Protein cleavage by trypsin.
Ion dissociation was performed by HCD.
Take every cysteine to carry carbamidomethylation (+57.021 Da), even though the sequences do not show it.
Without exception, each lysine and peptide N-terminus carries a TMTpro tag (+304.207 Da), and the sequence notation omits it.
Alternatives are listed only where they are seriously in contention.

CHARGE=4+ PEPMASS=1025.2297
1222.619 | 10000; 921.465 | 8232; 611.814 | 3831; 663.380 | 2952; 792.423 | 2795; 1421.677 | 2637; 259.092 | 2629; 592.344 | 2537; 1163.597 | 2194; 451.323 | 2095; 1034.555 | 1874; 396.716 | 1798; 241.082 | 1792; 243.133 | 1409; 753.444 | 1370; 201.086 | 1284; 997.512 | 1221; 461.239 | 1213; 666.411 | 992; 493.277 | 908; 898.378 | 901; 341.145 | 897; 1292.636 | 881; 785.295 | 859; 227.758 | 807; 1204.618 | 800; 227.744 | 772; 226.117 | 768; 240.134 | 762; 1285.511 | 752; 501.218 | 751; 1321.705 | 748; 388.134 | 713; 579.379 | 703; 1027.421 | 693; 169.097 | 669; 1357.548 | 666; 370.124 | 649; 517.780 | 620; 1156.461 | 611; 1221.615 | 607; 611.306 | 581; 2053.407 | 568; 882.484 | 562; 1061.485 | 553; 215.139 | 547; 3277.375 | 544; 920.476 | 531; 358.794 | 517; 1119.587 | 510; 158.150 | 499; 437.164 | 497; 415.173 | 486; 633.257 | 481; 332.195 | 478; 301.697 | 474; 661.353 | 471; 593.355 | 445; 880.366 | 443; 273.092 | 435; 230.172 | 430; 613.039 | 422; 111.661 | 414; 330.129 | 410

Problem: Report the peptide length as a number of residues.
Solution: 32 residues.

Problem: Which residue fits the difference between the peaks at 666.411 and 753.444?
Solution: The gap amounts to 87.033; the matching residue is serine (S) at residue mass 87.032.

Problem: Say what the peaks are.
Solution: {"451.323": "y1", "579.379": "y2", "666.411": "y3", "753.444": "y4", "882.484": "y5", "997.512": "y6", "1222.619": "y8", "611.814": "y8²⁺", "1321.705": "y9", "661.353": "y9²⁺", "493.277": "b2", "592.344": "b3", "663.380": "b4", "792.423": "b5", "921.465": "b6", "1034.555": "b7", "1163.597": "b8", "1292.636": "b9", "1421.677": "b10", "1204.618": "y8-H2O", "169.097": "PA internal", "201.086": "AE internal", "215.139": "EI-CO internal", "226.117": "PQ internal", "240.134": "PAA internal", "241.082": "EE-H2O internal", "243.133": "EI internal", "259.092": "EE internal", "330.129": "AEE internal", "341.145": "PQD internal", "370.124": "EEE-H2O internal", "388.134": "EEE internal", "501.218": "EEIE internal"}

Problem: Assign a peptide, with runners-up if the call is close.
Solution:
- GMVAEEIEEEPAAGDDEELEEEAVPQDESSQK - confident

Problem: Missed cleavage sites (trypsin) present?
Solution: None.